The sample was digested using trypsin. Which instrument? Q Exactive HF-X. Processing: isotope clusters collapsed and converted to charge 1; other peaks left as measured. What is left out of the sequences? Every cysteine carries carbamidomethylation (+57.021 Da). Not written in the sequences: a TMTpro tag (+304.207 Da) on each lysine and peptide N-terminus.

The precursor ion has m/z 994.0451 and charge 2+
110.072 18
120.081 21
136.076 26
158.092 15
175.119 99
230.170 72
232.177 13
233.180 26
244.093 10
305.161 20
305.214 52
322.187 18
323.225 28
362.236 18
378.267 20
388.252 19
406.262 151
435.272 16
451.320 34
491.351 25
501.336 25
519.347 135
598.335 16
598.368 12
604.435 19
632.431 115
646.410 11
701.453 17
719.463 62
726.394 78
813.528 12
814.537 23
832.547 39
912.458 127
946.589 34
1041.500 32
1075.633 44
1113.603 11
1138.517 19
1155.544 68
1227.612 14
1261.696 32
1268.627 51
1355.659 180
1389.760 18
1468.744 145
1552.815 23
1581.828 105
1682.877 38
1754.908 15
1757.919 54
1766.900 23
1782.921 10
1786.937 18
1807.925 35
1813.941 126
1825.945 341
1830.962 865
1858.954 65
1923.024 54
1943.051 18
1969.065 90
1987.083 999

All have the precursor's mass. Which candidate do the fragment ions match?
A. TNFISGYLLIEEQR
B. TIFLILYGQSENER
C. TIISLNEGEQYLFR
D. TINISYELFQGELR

Answer: C

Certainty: confident, 99%
Peaks accounted for: 120.081 (Imm-F), 136.076 (Imm-Y), 158.092 (y1-NH3), 175.119 (y1), 305.161 (y2-NH3), 305.214 (whole tag), 322.187 (y2), 378.267 (a1), 406.262 (b1), 435.272 (y3), 491.351 (a2), 501.336 (b2-H2O), 519.347 (b2), 598.335 (y4), 604.435 (a3), 632.431 (b3), 701.453 (b4-H2O), 719.463 (b4), 726.394 (y5), 814.537 (b5-H2O), 832.547 (b5), 912.458 (y7), 946.589 (b6), 1041.500 (y8), 1075.633 (b7), 1138.517 (y9-NH3), 1155.544 (y9), 1261.696 (b9), 1268.627 (y10), 1355.659 (y11), 1389.760 (b10), 1468.744 (y12), 1552.815 (b11), 1581.828 (y13), 1987.083 (prec)